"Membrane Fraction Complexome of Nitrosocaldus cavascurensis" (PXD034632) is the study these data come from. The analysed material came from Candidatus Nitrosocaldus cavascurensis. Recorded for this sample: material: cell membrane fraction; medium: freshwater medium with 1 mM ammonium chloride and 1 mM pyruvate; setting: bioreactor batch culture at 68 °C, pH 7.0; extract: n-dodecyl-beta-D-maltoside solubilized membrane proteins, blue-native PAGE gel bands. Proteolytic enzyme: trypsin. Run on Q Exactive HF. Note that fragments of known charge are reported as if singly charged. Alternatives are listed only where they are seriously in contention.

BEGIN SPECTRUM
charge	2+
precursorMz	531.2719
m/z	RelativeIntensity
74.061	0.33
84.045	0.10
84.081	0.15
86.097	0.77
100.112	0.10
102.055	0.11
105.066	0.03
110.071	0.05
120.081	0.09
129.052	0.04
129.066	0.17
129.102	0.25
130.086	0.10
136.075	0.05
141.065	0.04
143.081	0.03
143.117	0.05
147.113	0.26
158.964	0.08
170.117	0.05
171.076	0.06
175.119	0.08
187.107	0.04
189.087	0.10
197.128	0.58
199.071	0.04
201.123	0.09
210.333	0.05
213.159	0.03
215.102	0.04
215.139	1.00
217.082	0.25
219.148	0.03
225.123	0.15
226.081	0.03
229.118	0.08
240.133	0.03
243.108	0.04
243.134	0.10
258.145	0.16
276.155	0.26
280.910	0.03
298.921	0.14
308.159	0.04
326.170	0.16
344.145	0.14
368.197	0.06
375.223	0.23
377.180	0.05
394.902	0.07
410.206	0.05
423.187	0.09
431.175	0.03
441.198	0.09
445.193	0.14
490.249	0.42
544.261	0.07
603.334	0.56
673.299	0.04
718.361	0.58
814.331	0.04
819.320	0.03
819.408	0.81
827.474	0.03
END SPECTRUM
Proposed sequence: EITDIDVEK
Certainty: 99%
Modified residues: none
Monoisotopic mass: 1060.5288 Da
Backbone bonds with an ion: 7 of 8
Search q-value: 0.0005
From protein: Uncharacterized protein (NCAV_0372, A0A2K5APK0)
Protein positions: 522-530
Organism: Candidatus Nitrosocaldus
Precursor neutral mass: 1060.529 Da
Fragment ions: y1+ at 147.113; y2+ at 276.155; y3+ at 375.223; y4+ at 490.249; y5+ at 603.334; y6+ at 718.361; y7+ at 819.408; y7++ at 410.206; b2+ at 243.134; y1-H2O+ at 129.102; y1-NH3+ at 130.086; y2-H2O+ at 258.145; b2-H2O+ at 225.123; b3-H2O+ at 326.170; b4-H2O+ at 441.198; a1+ at 102.055; a2+ at 215.139; int(DV-CO) at 187.107; int(TD-CO) at 189.087; int(TD-H2O) at 199.071; int(DI-CO) at 201.123; int(DV) at 215.102; int(TD) at 217.082; int(DI) at 229.118; int(DID) at 344.145; int(TDID) at 445.193; immonium T at 74.061; immonium E-H2O at 84.045; immonium K-NH3 at 84.081; immonium L/I at 86.097